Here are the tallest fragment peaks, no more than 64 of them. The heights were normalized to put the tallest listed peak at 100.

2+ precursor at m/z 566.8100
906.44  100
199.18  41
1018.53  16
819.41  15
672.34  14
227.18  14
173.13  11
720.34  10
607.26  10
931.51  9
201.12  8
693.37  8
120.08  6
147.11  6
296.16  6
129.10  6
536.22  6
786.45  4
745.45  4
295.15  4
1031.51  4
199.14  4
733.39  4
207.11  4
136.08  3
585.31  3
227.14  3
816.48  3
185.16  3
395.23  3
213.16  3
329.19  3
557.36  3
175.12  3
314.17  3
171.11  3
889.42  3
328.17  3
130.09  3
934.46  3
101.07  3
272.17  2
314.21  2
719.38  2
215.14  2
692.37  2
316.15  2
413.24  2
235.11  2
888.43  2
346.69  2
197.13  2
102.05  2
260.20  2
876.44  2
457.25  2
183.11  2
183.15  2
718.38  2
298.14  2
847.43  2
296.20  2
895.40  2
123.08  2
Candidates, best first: {"IISFSQQGPR": "almost certain, 99%"}
Chemical formula: C50H81N15O15; Error: +1.6 ppm; Cleavages seen: 8 of 9; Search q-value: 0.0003; Measured neutral mass: 1131.605 Da; Order taken from the database: none
Assignments: 101.07 -> immonium Q, 120.08 -> immonium F, 173.13 -> internal IS-CO, 175.12 -> y1, 183.11 -> internal IS-H2O, 199.18 -> a2, 201.12 -> internal IS, 207.11 -> internal SF-CO, 227.18 -> b2, 235.11 -> internal SF, 272.17 -> y2, 296.20 -> b3-H2O, 314.21 -> b3, 329.19 -> y3, 457.25 -> y4, 585.31 -> y5, 672.34 -> y6, 819.41 -> y7, 888.43 -> y8-H2O, 889.42 -> y8-NH3, 906.44 -> y8

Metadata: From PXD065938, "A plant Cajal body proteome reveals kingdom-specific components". organism=Nicotiana benthamiana. The study isolates plant Cajal bodies from Nicotiana benthamiana leaves by fluorescence-activated nuclei and particle sorting of coilin-GFP-labelled particles and profiles them by label-free proteomics against nuclear input and negative-control samples. TurboID proximity labelling with Cajal body proteins as baits, against free TurboID, complements the isolated proteome. The deposited runs are search-engine peak list partitions, each pooling spectra from all samples of one experiment. Conditions of this sample: material: leaf nuclear fractions and isolated Cajal bodies; extract: fluorescence-activated sorted nuclei and particles, crosslink reversed; method: label-free, Orbitrap Exploris 480, top20 HCD; pooled peak list. Proteins were proteolysed with trypsin. Charge deconvolution was applied to those fragments whose charge was readable.